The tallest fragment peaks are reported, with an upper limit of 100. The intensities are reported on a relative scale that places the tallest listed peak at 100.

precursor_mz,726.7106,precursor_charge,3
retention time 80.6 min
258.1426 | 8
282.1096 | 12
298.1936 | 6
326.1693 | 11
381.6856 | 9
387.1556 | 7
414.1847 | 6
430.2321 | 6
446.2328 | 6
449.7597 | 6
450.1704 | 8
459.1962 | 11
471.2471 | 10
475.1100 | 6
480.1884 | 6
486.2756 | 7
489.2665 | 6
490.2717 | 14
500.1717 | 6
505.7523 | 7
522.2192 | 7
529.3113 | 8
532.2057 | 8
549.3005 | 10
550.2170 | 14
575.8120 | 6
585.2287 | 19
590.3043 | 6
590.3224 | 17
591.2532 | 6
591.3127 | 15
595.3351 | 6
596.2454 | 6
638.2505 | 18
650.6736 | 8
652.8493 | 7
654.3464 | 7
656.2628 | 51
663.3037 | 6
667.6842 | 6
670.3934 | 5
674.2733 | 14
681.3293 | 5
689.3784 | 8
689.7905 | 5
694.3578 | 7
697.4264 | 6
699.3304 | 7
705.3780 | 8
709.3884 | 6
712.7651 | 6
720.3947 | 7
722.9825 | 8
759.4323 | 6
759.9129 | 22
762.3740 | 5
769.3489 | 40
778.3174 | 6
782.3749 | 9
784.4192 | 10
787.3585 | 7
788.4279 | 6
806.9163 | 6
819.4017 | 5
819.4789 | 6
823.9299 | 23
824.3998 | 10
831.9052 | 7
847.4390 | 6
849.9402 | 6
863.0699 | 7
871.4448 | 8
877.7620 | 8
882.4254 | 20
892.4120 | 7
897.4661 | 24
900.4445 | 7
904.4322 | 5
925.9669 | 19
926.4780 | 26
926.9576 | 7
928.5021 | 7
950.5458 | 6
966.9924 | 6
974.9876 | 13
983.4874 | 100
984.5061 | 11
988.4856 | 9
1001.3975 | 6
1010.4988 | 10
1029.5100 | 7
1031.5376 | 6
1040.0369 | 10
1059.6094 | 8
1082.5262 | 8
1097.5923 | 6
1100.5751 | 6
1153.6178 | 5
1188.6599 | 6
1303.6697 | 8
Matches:
1. VIDGFETLDELEKVSVNE[+14.0157]K, 65%
Fragment annotation: 983.49 (y17(2+)) | 897.47 (y15(2+)) | 823.93 (y14(2+)) | 925.97 (y16(2+)) | 590.32 (y5) | 974.99 (y17-NH3(2+)) | 1040.04 (y18(2+)) | 471.25 (internal LDEL) | 689.38 (y6) | 1303.67 (y11) | 1059.61 (y9) | 928.50 (y8-H2O) | 1188.66 (y10) | 762.37 (b7)

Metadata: The biological source of the sample is Adineta vaga. Experimental condition: material: whole animal soluble protein extract. Protein digestion was performed with trypsin. Instrument | timsTOF Pro.